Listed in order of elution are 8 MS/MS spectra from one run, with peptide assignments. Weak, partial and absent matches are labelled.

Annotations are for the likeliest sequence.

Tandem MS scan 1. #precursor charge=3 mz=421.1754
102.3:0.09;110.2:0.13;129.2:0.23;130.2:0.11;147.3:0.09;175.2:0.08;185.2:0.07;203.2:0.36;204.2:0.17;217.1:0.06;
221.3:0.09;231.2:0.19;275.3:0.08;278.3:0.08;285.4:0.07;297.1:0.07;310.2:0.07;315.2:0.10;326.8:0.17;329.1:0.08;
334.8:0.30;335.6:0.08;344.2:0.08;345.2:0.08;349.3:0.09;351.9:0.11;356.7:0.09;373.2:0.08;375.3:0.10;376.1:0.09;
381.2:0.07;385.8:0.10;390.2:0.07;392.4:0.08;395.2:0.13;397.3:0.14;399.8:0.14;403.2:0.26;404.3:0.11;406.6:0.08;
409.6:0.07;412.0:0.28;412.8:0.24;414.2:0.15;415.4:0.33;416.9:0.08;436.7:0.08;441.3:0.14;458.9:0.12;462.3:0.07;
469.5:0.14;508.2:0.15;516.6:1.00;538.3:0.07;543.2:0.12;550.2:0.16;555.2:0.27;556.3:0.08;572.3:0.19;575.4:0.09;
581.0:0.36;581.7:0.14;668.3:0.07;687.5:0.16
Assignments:
ion	m/z
y1	147.3
y4	390.2
y5	550.2
y6	687.5
y6^2	344.2
y8^2	458.9
y9^2	516.6
y10^2	581.0
b2	231.2
b5	575.4
b6^2	356.7
b7^2	436.7
y1-H2O	129.2
y3-H2O	315.2
y4-NH3	373.2
a2	203.2
precursor-H2O^3	415.4
Imm-H	110.2
Peptide candidates:
  TEDTQHC(cam)GEGK - confident
Molecular formula: C48H76N16O22S; Backbone bonds with an ion: 7 of 10; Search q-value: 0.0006; Observed mass: 1260.504 Da

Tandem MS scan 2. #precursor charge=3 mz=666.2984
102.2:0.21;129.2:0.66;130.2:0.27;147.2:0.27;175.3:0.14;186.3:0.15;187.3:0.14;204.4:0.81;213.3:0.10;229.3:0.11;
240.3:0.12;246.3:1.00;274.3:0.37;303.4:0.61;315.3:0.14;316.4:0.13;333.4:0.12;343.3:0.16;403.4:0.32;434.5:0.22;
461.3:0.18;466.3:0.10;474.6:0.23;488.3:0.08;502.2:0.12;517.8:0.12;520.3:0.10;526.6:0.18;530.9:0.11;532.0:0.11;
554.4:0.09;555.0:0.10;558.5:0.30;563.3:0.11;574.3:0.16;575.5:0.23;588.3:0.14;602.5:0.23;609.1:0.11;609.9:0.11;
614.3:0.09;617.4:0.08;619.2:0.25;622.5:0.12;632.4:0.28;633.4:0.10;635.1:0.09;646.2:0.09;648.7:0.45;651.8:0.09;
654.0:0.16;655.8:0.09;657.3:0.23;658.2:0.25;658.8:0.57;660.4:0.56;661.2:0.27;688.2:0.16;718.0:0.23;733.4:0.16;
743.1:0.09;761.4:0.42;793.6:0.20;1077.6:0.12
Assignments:
ion	m/z
y1	147.2
y2	204.4
y3	333.4
y4	434.5
y5	563.3
y7	793.6
y10^2	554.4
y11^2	619.2
b3	343.3
b5	575.5
b6	632.4
b7	761.4
b13^2	718.0
a1 or y1-H2O	129.2
a2 or y2-H2O	186.3
a3 or y3-H2O	315.3
b9^2 or b4	474.6
precursor-H2O^3	660.4
b6 iso1	633.4
Peptide candidates:
  RGEMTGEEGEKETETEGK - confident
Molecular formula: C78H129N23O36S; Backbone bonds with an ion: 11 of 17; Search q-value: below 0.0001; Observed mass: 1995.873 Da

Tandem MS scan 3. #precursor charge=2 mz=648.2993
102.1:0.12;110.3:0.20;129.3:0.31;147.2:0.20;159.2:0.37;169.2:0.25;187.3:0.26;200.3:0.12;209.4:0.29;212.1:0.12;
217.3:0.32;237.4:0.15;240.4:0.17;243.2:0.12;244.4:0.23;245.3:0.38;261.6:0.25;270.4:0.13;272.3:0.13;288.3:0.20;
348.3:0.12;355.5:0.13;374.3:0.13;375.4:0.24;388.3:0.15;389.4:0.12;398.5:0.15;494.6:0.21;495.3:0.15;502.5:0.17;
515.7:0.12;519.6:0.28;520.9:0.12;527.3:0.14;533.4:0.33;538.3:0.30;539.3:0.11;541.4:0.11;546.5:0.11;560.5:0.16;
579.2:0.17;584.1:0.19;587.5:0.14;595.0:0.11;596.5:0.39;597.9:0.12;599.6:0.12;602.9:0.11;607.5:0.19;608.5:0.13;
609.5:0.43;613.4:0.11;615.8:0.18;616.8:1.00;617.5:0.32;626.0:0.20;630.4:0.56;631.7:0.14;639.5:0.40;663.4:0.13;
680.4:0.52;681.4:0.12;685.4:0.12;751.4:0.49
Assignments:
ion	m/z
y1	147.2
y3	375.4
y4	538.3
y5	609.5
y6	680.4
y7	751.4
b2	159.2
b3	288.3
y1-H2O	129.3
y2-H2O	243.2
b6-H2O	527.3
a5	388.3
precursor-H2O^2	639.5
y4 iso1	539.3
y6 iso1	681.4
Peptide candidates:
  TGEGAEAAAYNNK - confident
Molecular formula: C53H82N16O22; Backbone bonds with an ion: 8 of 12; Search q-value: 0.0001; Observed mass: 1294.584 Da

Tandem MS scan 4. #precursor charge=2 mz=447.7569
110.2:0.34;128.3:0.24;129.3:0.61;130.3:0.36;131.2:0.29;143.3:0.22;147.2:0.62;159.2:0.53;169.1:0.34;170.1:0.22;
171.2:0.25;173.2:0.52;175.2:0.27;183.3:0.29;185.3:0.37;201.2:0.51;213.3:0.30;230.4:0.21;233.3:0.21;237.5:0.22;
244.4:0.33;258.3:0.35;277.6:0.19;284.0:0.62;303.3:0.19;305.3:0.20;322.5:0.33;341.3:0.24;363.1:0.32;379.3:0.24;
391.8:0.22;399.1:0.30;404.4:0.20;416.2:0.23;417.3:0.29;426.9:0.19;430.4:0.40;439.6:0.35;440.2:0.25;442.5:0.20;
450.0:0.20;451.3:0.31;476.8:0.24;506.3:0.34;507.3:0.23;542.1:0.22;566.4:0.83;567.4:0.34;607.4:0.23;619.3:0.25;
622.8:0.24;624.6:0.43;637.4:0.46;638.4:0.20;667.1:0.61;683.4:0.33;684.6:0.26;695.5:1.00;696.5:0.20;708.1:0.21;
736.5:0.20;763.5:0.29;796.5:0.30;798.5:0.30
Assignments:
ion	m/z
y1	147.2
y2	244.4
y6	566.4
y6^2	284.0
y7	637.4
y8	736.5
y9^2	404.4
b2	159.2
b3	258.3
y1-H2O	129.3
a3	230.4
y6 iso1	567.4
y7 iso1	638.4
Peptide candidates:
  SAVAPPGAPK - likely
Observed mass: 893.499 Da

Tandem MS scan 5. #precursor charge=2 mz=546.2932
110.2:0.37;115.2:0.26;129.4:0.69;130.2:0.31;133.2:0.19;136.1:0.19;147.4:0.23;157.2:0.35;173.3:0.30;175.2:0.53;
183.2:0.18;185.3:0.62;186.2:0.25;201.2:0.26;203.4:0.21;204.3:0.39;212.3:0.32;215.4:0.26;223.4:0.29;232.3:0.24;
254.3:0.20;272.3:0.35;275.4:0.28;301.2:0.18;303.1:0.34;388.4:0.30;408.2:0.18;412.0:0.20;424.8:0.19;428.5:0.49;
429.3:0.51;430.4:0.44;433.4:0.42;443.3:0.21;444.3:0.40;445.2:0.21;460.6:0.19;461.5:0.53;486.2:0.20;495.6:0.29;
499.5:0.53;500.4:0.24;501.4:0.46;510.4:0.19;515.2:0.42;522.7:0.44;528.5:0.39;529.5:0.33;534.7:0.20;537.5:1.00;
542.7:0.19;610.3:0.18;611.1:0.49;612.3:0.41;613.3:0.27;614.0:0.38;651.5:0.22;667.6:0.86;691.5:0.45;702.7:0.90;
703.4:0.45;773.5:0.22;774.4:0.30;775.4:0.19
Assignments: no assignments
Peptide candidates: no confident match
Observed mass: 1090.572 Da

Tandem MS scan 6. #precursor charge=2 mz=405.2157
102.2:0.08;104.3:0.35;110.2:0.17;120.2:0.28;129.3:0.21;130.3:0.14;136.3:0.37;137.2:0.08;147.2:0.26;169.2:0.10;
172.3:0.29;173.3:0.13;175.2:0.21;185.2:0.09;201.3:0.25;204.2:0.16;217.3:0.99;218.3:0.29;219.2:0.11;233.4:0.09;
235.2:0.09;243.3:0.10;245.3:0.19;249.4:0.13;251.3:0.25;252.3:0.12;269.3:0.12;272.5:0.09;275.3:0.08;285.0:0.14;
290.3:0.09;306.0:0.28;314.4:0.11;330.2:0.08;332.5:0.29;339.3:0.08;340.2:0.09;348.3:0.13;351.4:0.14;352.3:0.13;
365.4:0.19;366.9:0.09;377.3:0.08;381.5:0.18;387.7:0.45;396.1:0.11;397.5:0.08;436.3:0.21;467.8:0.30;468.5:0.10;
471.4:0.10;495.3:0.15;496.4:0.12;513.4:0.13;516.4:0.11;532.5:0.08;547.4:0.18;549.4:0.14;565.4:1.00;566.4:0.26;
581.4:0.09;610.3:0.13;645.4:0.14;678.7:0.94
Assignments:
ion	m/z
y1	147.2
y2	218.3
y3	365.4
y4	436.3
y5	565.4
y6	678.7
b2	245.3
y2-NH3	201.3
y3-NH3	348.3
y5-H2O	547.4
b6-H2O	645.4
a2	217.3
Imm-F	120.2
y5 iso1	566.4
Peptide candidates:
  MLEAFAK - probable
Molecular formula: C37H60N8O10S; Backbone bonds with an ion: 6 of 6; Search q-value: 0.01; Observed mass: 808.417 Da

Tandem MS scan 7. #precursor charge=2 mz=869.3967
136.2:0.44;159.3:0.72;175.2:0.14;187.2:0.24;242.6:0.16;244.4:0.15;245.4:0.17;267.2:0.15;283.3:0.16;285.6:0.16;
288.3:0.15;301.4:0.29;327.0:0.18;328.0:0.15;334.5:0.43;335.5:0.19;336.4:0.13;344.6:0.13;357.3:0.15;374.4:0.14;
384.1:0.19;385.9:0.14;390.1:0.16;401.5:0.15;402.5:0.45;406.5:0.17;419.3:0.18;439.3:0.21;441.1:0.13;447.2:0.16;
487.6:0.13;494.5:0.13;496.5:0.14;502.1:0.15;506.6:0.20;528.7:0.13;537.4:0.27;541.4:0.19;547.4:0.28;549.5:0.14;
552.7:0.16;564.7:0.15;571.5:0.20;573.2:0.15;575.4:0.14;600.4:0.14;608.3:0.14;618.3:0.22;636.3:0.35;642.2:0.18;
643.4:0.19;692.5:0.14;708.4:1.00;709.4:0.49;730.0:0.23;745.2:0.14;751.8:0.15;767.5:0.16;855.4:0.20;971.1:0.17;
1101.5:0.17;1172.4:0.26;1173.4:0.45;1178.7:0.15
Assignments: no assignments
Peptide candidates: unknown
Observed mass: 1736.779 Da

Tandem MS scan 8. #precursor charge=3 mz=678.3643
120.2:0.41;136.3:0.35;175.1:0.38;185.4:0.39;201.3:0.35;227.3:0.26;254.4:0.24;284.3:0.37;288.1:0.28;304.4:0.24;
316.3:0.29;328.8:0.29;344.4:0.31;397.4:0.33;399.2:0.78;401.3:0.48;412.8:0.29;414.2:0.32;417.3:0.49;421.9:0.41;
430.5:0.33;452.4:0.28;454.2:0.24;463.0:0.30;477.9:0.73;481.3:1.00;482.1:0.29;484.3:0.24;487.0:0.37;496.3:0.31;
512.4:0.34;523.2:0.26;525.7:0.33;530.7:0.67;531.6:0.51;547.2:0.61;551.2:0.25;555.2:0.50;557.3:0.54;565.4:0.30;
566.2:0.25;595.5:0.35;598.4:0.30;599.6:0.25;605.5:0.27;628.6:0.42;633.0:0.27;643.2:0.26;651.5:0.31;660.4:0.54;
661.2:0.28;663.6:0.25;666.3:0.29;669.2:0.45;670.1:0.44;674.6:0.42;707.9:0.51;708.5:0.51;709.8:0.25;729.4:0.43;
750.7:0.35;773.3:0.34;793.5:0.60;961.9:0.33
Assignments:
ion	m/z
y1	175.1
y14^2	660.4
b9^2	421.9
b12^2	555.2
b14^2	669.2
b15^3	484.3
y6-H2O	566.2
b5-NH3	454.2
Peptide candidates:
  RSGGLQDAGLPGRALGTGGHR - unlikely
Observed mass: 2032.071 Da

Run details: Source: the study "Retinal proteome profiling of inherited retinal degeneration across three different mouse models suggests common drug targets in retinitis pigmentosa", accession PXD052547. This sample is of Mus musculus origin. The study profiles the retinal proteome of three inherited retinal degeneration mouse models (rd10, RhoP23H/WT and Rpe65 knockout) against age- and sex-matched wild-type mice to find shared disease pathways and drug targets in retinitis pigmentosa. Cohorts were raised at two institutions and measured in three facilities with data-dependent or data-independent acquisition. The runs here are P23H heterozygous retinas from one data-dependent acquisition cohort. Recorded for this sample: material: retina; genotype: RhoP23H/WT heterozygous; health: retinitis pigmentosa model (autosomal dominant). Protein digestion was performed with trypsin. Acquisition details: instrument Orbitrap Fusion Lumos, fragmentation HCD. Expect fragment mass errors of up to 0.5 m/z.